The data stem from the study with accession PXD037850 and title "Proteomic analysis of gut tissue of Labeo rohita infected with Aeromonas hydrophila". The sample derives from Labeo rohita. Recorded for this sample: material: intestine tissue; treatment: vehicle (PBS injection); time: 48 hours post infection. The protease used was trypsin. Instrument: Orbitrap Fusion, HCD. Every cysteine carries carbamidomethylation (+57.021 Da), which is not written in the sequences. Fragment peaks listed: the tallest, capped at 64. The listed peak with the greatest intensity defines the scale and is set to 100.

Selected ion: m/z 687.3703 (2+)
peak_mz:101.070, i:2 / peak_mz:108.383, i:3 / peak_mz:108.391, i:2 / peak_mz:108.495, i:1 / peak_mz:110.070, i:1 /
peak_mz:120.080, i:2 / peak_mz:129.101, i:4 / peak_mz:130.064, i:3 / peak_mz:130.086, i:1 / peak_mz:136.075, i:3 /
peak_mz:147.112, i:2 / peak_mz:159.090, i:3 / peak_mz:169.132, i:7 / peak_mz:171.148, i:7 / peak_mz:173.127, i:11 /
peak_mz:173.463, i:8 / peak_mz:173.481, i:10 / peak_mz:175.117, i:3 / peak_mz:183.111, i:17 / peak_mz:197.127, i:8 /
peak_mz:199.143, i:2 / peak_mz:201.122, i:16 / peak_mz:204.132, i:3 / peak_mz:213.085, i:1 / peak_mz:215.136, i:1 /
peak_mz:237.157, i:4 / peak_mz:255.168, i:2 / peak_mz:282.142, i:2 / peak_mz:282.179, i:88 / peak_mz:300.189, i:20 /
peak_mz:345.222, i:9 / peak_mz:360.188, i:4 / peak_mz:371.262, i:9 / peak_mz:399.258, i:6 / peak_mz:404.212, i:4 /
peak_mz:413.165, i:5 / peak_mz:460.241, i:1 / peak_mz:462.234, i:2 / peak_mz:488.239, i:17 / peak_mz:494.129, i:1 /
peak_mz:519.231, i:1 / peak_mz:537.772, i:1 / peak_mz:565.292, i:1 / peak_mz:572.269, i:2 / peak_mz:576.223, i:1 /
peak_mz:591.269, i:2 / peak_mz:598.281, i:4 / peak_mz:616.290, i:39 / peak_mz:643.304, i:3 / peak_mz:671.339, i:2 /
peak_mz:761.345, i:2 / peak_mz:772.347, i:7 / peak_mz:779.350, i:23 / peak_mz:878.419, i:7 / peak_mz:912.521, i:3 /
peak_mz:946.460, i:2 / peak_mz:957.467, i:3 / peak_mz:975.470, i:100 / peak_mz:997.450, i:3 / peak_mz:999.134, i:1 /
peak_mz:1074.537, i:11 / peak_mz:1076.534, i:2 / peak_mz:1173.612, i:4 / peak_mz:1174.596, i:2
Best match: VTVVPVYPDAEGK (prob. 0.99)
Formula: C63H100N14O20 | Intensity explained: 83% | Precursor neutral mass: 1372.726 Da | Order taken from the database: V1-T2, P8-D9, A10-E11
Peaks accounted for: 975.470 is y9; 282.179 is b3-H2O; 616.290 is y6; 779.350 is y7; 300.189 is b3; 183.111 is b2-H2O; 488.239 is y9²⁺; 201.122 is b2; 1074.537 is y10; 173.127 is a2; 371.262 is a4; 197.127 is int VP; 878.419 is y8; 169.132 is int VP-CO; 171.148 is int VV-CO; 399.258 is b4; 413.165 is int PDAE; 404.212 is y4; 598.281 is y6-H2O; 129.101 is y1-H2O; 360.188 is int PVY; 1173.612 is y11; 136.075 is Imm-Y; 204.132 is y2; 643.304 is int PVYPDA; 957.467 is y9-H2O; 147.112 is y1; 761.345 is y7-H2O; 572.269 is int PVYPD; 199.143 is int VV; 537.772 is y10²⁺; 213.085 is int PD; 130.086 is y1-NH3